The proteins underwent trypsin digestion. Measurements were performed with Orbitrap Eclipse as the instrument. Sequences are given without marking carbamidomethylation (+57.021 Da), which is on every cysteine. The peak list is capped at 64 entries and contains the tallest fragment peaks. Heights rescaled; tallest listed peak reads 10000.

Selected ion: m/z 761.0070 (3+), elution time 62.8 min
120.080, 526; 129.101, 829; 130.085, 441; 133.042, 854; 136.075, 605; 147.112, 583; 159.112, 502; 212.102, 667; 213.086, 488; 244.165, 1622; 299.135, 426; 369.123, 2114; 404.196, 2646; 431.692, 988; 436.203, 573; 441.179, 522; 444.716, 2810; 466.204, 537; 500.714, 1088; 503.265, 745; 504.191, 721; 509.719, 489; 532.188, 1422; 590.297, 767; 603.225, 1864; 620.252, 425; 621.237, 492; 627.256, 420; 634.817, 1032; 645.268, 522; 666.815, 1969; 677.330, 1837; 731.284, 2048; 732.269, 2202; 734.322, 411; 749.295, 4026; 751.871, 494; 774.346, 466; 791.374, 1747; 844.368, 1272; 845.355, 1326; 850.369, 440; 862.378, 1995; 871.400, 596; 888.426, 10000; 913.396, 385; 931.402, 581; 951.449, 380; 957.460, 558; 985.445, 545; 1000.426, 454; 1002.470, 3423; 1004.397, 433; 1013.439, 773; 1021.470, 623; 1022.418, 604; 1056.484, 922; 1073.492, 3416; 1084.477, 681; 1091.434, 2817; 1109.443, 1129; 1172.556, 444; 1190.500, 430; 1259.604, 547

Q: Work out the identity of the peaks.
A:
mz,ion
147.11,y1
244.17,y2
404.20,y3
503.27,y4
590.30,y5
677.33,y6
791.37,y7
888.43,y8
444.72,y8^2
1002.47,y9
1073.49,y10
1259.60,y12
620.25,b5
749.30,b6
862.38,b7
1022.42,b8
1109.44,b9
129.10,y1-H2O
130.09,y1-NH3
774.35,y7-NH3
871.40,y8-NH3
436.20,y8-NH3^2
985.45,y9-NH3
1056.48,y10-NH3
369.12,b3-NH3
532.19,b4-NH3
603.23,b5-NH3
731.28,b6-H2O
732.27,b6-NH3
844.37,b7-H2O
845.36,b7-NH3
1004.40,b8-H2O
1091.43,b9-H2O
1190.50,b10-H2O
212.10,internal NP
299.14,internal PNS
621.24,internal PCYAE
645.27,internal PNSSVC
734.32,internal PCYAEI
133.04,imm C(cam)
136.08,imm Y

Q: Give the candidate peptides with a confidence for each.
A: QPCYAEICSVANPNSSVCPK, 0.99

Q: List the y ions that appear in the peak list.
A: y1, y2, y3, y4, y5, y6, y7, y8, y9, y10 and y12.

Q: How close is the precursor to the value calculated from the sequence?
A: Error +0.8 ppm vs. calculated m/z 761.0064.

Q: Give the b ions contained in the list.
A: b5, b6, b7, b8 and b9.

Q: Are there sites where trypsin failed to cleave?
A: Missed sites: 0.